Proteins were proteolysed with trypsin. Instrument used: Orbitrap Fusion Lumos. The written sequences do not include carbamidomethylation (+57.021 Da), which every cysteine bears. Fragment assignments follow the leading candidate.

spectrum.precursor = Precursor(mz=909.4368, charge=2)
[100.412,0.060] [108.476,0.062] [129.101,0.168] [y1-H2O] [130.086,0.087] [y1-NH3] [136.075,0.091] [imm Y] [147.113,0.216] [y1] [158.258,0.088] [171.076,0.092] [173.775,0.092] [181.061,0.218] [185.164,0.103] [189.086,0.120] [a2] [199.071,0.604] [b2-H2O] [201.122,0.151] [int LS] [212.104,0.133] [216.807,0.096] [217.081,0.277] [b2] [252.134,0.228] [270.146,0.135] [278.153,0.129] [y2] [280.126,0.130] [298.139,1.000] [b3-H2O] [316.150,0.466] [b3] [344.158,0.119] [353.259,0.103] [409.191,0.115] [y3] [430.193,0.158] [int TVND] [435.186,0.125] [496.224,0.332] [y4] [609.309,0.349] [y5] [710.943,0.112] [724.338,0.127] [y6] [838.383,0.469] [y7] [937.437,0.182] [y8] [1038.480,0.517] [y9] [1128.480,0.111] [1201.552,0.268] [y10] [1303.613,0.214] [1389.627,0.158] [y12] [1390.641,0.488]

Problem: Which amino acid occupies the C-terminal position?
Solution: K = lysine.

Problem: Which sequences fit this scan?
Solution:
1. ESVLSTYTVNDLSMMK: 99%

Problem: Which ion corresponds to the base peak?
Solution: m/z 298.139 is identified as b3-H2O, representing the first 3 residues (ESV), charge 1+ after loss of water.

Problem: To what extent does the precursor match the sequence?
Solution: Using the theoretical m/z of 909.4366, one obtains an error of +0.2 ppm.

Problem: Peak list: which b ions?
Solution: b2 and b3.

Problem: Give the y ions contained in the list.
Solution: y1, y2, y3, y4, y5, y6, y7, y8, y9, y10 and y12.